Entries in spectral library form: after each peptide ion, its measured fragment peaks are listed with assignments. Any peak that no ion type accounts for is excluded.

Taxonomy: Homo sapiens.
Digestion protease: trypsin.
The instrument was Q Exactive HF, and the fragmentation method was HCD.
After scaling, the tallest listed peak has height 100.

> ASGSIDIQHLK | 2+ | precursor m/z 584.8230
84.045 / 22.8 (Imm-Q-NH3)
84.081 / 33.3 (Imm-K-NH3)
86.097 / 100.0 (Imm-L/I)
101.071 / 34.5 (Imm-Q)
110.072 / 30.5 (Imm-H)
129.103 / 41.8 (y1-H2O)
130.087 / 15.7 (y1-NH3)
131.082 / 23.8 (a2)
147.113 / 28.2 (y1)
159.077 / 31.5 (b2)
198.087 / 18.5 (b3-H2O)
285.120 / 16.3 (b4-H2O)
397.256 / 21.1 (y3)
505.790 / 15.0 (y9++)
525.316 / 14.7 (y4)
638.404 / 18.6 (y5)
753.426 / 59.9 (y6)
866.509 / 19.2 (y7)
1010.567 / 21.2 (y9)
Estimated confidence: 0.99

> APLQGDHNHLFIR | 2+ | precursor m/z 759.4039
110.072 / 74.0 (Imm-H)
141.103 / 28.2 (a2)
169.097 / 38.3 (b2)
175.119 / 100.0 (y1)
610.305 / 26.0 (y10-NH3++)
719.335 / 67.1 (b7)
723.890 / 34.5 (y12++)
724.387 / 59.4 (y12++ isotope)
936.526 / 43.9 (y7)
1108.567 / 56.6 (y9)
Estimated confidence: 0.99

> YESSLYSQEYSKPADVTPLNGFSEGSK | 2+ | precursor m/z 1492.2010
291.166 / 11.7 (y3)
507.243 / 19.4 (y5)
711.331 / 18.7 (y7)
825.384 / 14.1 (y8)
1035.511 / 73.8 (y10)
1069.441 / 8.2 (b9-H2O)
1087.459 / 11.4 (b9)
1121.046 / 8.9 (y21++)
1136.560 / 27.2 (y11)
1202.585 / 7.0 (y22++)
1235.631 / 26.4 (y12)
1250.527 / 9.1 (b10)
1337.571 / 8.1 (b11)
1346.144 / 10.5 (y25++)
1350.652 / 9.1 (y13)
1465.659 / 16.7 (b12)
1483.197 / 16.1 (p-H2O++)
1483.691 / 40.1 (p-NH3++)
1500.737 / 7.1 (y15-H2O)
1501.722 / 8.9 (y15-NH3)
1518.750 / 100.0 (y15)
1646.846 / 13.6 (y16)
1733.882 / 20.7 (y17)
1748.768 / 18.1 (b15)
1847.844 / 9.9 (b16)
1896.947 / 17.2 (y18)
1930.891 / 7.1 (b17-H2O)
1948.894 / 21.1 (b17)
2025.991 / 10.3 (y19)
Estimated confidence: 0.99

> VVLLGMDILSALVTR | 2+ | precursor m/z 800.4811
171.149 / 23.7 (a2)
175.119 / 3.7 (y1)
185.165 / 1.9 (int. VL-CO)
199.144 / 54.6 (b2)
213.160 / 3.2 (int. VL)
227.175 / 4.9 (int. LL)
276.167 / 3.4 (y2)
284.197 / 5.6 (int. LLG)
312.228 / 41.3 (b3)
326.243 / 3.6 (int. VLL)
375.237 / 3.2 (y3)
383.265 / 3.2 (int. VLLG)
417.179 / 5.3 (int. LGMD)
425.309 / 3.1 (b4)
482.333 / 2.2 (b5)
488.318 / 4.3 (y4)
559.355 / 7.4 (y5)
613.371 / 2.3 (b6)
646.389 / 23.9 (y6)
728.402 / 3.5 (b7)
759.473 / 28.5 (y7)
872.556 / 18.4 (y8)
987.583 / 32.9 (y9)
1118.619 / 22.1 (y10)
1158.613 / 2.2 (y11-NH3)
1175.645 / 100.0 (y11)
1288.730 / 33.8 (y12)
1401.815 / 16.6 (y13)
Estimated confidence: 0.99